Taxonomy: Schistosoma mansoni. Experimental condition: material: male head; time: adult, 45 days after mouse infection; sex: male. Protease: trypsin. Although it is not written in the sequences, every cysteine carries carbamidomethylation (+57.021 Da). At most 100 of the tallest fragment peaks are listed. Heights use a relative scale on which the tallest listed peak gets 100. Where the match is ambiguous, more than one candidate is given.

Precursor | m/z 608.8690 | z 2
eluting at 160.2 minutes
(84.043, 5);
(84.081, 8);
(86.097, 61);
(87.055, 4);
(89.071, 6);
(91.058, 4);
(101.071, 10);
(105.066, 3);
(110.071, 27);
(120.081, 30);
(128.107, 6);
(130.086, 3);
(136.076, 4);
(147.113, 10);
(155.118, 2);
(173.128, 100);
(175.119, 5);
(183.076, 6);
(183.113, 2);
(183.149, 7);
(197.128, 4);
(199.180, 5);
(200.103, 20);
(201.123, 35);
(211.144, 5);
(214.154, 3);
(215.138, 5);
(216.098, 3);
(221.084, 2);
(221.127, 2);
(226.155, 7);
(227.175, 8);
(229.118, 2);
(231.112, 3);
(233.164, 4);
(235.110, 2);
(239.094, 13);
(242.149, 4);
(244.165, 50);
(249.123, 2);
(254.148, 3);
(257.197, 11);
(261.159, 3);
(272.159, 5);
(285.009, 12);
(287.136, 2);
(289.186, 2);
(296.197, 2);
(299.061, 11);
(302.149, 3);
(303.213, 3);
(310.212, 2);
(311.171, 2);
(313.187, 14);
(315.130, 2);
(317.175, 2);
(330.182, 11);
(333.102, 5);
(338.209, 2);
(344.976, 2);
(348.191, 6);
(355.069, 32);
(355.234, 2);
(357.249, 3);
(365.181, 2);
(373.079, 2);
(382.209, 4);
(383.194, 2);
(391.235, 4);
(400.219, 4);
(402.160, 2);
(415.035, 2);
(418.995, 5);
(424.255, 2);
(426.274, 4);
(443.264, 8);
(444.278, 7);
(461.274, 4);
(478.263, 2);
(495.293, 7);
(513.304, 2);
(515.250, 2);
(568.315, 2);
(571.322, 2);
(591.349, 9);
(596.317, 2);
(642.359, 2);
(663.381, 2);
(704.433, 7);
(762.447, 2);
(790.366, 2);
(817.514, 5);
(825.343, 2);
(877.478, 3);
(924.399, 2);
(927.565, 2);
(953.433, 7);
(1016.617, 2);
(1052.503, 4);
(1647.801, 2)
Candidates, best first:
1. SIAQLIFSIPK [99%]
Modifications: none | Calculated mass: 1215.7227 Da | Intensity explained: 64% | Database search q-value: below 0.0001 | Source protein: Eukaryotic translation initiation factor 3 subunit 5 (M67 family) (A0A3Q0KI52) | Precursor neutral mass: 1215.723 Da
Matched peaks: 84.043 immonium Q-NH3, 84.081 immonium K-NH3, 86.097 immonium L/I, 101.071 immonium Q, 120.081 immonium F, 130.086 y1-NH3, 147.113 y1, 173.128 a2, 183.113 b2-H2O, 183.149 internal-IP-CO, 199.180 internal-LI-CO, 200.103 internal-AQ, 201.123 b2, 211.144 internal-IP, 214.154 internal-QL-CO, 226.155 y2-H2O, 227.175 internal-LI, 233.164 internal-IF-CO, 242.149 internal-QL, 244.165 y2, 254.148 b3-H2O, 261.159 internal-IF, 272.159 b3, 313.187 internal-IAQ, 330.182 internal-IFS-H2O, 348.191 internal-IFS, 355.234 internal-QLI, 357.249 y3, 382.209 b4-H2O, 383.194 b4-NH3, 400.219 b4, 426.274 y4-H2O, 444.278 y4, 461.274 internal-LIFS, 495.293 b5-H2O, 513.304 b5, 591.349 y5, 704.433 y6, 817.514 y7, 927.565 y8-H2O, 1016.617 y9